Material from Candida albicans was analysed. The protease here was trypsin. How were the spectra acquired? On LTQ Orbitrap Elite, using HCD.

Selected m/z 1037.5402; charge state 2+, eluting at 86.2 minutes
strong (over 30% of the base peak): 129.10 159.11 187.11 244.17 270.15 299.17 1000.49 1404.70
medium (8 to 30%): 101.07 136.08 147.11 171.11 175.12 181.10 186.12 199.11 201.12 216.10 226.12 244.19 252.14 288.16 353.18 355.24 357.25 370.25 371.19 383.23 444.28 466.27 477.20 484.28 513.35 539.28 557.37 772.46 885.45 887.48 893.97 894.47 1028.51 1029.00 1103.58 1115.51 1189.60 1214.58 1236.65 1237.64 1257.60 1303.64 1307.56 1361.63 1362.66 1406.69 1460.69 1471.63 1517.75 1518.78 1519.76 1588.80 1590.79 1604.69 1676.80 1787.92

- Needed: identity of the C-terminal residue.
  Lysine (K)

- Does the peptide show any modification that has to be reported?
  No, there is none to report.

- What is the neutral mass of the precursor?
  First m/z − 1.00728, then × 2: 2073.066 Da.

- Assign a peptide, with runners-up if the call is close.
  SVTPTALTNSNTDTNISLPK
Confidence: 99%

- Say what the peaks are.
  y1+	147.11
y2+	244.17
y3+	357.25
y4+	444.28
y5+	557.37
y7+	772.46
y8+	887.48
y11+	1189.60
y12+	1303.64
y13+	1404.70
y17++	893.97
b2+	187.11
b3+	288.16
y1-H2O+	129.10
b3-H2O+	270.15
b6-H2O+	539.28
a2+	159.11
int. TP-CO	171.11
int. TP-H2O	181.10
int. TP	199.11
int. VT	201.12
int. TN	216.10
int. TPTA	371.19
int. PTAL	383.23
int. PTALT	484.28
y17++ 13C	894.47
Looks chimeric with: IANVSQVFVDPDC[Carbamidomethyl]DKPIR, charge 2, m/z 1037.03; its peaks: y1+ 175.12, b3+ 299.17, y4+ 513.35, y8+ 1000.49, y10+ 1214.58